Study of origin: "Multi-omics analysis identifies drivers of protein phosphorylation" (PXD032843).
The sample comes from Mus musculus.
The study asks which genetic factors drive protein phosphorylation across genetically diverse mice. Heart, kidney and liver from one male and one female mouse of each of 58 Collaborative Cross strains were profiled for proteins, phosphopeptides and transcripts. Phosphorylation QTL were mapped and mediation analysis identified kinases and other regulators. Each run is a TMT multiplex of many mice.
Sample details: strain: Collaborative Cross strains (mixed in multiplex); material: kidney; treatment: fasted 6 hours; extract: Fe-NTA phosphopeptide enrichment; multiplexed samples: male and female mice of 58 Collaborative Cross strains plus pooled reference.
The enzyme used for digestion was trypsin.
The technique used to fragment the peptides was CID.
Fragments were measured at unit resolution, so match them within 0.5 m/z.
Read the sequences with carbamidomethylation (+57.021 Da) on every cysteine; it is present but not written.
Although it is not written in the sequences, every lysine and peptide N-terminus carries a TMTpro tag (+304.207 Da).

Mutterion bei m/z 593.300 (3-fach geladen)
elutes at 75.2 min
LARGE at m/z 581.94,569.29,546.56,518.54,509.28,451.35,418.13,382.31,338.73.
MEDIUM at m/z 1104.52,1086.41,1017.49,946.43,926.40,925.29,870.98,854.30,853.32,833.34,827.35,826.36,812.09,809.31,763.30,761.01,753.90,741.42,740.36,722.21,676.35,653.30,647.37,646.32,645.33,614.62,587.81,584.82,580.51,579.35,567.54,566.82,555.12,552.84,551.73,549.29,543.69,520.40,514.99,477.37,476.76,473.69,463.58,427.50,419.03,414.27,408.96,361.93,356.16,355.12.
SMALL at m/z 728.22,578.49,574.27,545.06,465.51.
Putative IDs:
  YNASLVT[Phospho]PEMLR, secure
Mods: phosphorylation on T7; Cleavages seen: 6 of 11; Protein: Copper-transporting ATPase 1 (Atp7a, Q64430); Position in protein: 321-332; Protein's organism: Mus musculus; Observed mass: 1776.878 Da
Identified fragments:
518.54 → b(7)-H3PO4++
581.94 → b(2)
826.36 → y(6)
722.21 → b(4)-H2O
645.33 → y(5)
925.29 → y(7)
740.36 → b(4)
476.76 → b(6)++
853.32 → b(5)
566.82 → b(8)-H3PO4++
653.30 → b(3)
728.22 → y(6)-H3PO4